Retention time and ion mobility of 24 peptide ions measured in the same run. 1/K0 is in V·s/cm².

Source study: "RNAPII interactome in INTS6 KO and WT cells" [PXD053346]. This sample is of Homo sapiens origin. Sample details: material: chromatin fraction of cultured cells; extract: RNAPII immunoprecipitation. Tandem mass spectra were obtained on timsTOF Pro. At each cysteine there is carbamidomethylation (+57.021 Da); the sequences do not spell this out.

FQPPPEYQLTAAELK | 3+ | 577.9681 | 30.1 min | 0.855
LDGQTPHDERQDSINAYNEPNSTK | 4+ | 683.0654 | 12.4 min | 0.841
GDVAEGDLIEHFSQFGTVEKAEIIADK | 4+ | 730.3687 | 35.9 min | 0.931
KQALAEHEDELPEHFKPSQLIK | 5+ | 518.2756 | 20.9 min | 0.836
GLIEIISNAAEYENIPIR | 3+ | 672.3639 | 42.7 min | 0.903
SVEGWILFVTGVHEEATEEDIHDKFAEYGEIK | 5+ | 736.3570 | 42.4 min | 0.947
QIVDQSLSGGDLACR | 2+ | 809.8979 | 20.9 min | 1.007
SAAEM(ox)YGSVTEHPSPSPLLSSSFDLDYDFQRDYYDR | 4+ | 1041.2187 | 35.6 min | 0.972
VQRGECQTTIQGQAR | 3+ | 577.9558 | 7.7 min | 0.764
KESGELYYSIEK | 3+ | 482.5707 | 17.5 min | 0.795
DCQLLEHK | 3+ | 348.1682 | 12.4 min | 0.660
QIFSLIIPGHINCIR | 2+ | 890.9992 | 35.2 min | 1.125
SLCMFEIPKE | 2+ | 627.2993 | 31.3 min | 0.906
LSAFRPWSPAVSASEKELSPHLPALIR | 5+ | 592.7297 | 33.1 min | 0.924
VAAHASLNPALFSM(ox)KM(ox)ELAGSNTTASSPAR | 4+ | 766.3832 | 22.1 min | 1.015
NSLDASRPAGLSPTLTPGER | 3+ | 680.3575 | 20.8 min | 0.844
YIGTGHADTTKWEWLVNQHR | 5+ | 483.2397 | 24.8 min | 0.803
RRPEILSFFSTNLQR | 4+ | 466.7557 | 31.2 min | 0.778
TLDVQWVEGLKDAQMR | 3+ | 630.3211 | 32.2 min | 0.904
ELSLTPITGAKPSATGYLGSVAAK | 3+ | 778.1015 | 30.0 min | 0.937
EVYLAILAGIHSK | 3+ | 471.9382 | 34.3 min | 0.803
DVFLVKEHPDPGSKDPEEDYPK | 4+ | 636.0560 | 19.2 min | 0.890
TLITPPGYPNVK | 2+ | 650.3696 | 24.7 min | 0.950
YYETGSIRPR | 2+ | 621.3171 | 11.8 min | 0.897